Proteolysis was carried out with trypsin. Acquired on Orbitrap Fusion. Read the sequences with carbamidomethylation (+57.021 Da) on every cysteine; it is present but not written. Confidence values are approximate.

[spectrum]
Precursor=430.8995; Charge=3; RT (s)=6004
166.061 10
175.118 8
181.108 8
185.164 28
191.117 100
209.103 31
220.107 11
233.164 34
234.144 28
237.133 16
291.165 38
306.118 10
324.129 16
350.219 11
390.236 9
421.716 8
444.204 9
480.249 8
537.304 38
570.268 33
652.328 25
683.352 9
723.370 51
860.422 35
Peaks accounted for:
234.144	y2 +SK
291.165	y3 +G
390.236	y4 +V
537.304	y5 +F
652.328	y6 +D
723.370	y7 +A
860.422	y8 +H
480.249	y9²⁺ +V
421.716	y8-H2O²⁺
191.117	a2
181.108	int HA-CO
209.103	int HA
237.133	int VH
324.129	int HAD
350.219	int IVH
Likeliest peptide: AFIVHADFVGSK
Conf.: 0.99
Monoisotopic mass: 1289.6768 Da; Intensity explained: 73%; Cleavages seen: 8 of 11; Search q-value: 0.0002; Measured neutral mass: 1289.677 Da